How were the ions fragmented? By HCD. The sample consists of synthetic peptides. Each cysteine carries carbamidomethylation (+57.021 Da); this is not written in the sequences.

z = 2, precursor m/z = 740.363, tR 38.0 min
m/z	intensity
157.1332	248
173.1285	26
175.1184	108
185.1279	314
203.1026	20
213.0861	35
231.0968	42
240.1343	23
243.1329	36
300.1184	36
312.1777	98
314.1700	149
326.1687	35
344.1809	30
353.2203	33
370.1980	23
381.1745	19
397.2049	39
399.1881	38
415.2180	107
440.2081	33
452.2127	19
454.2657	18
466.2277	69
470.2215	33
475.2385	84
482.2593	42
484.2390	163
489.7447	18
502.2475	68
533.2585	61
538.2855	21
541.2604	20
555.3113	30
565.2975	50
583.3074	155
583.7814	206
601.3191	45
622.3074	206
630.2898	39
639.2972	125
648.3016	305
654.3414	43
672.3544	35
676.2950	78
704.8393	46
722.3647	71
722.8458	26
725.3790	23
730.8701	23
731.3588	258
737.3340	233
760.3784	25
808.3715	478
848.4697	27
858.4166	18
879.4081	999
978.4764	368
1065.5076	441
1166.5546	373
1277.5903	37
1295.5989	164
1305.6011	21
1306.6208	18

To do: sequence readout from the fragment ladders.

Precursor (2+) at m/z 740.363: neutral mass 1478.711 Da.

Reading from the C-terminal end, the y series starts at water plus a proton (19.018):
y1 175.1184: +156.1006 = R
y2 312.1777: +137.0593 = H
y3 475.2385: +163.0608 = Y
y4 622.3074: +147.0689 = F
y5 737.3340: +115.0266 = D
y6 808.3715: +71.0375 = A
y7 879.4081: +71.0366 = A
y8 978.4764: +99.0683 = V
y9 1065.5076: +87.0312 = S
y10 1166.5546: +101.0470 = T
y11 1295.5989: +129.0443 = E
Remainder from the last y ion to MH+: 184.12 = a gap, perhaps A + L/I

b series, reading in from the N-terminus, initial value a proton (1.007):
b2 185.1279: +184.1206 = a gap, perhaps A + L/I
b3 314.1700: +129.0421 = E
b4 415.2180: +101.0480 = T
b5 502.2475: +87.0295 = S
b6 601.3191: +99.0716 = V
b7 672.3544: +71.0353 = A
b? 858.4166: +186.0622 = a gap, perhaps W, or A + D, or E + G
b? 1305.6011: +447.1845 = a gap (residues unknown)
MH+ minus water minus the last b ion: 156.11 = R

From these steps alone: [184.1206]ETSVAADFYHR.

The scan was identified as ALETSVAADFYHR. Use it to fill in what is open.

184.1206 = AL (calculated 184.121)
Calculated mass 1478.715 Da; observed 1478.711 Da.

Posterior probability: 99%
Fragment matches:
157.13  a2
175.12  y1
185.13  b2
203.10  ET-CO internal
213.09  ET-H2O internal
231.10  ET internal
243.13  LE internal
312.18  y2
314.17  b3
326.17  LET-H2O internal
344.18  LET internal
397.20  b4-H2O
415.22  b4
440.21  y7²⁺
475.24  y3
484.24  b5-H2O
489.74  y8²⁺
502.25  b5
533.26  y9²⁺
583.31  b6-H2O
583.78  y10²⁺
601.32  b6
622.31  y4
639.30  y11-H2O²⁺
648.30  y11²⁺
654.34  b7-H2O
672.35  b7
704.84  y12²⁺
725.38  b8-H2O
731.36  precursor-H2O²⁺
737.33  y5
808.37  y6
858.42  b9
879.41  y7
978.48  y8
1065.51  y9
1166.55  y10
1277.59  y11-H2O
1295.60  y11
1305.60  b12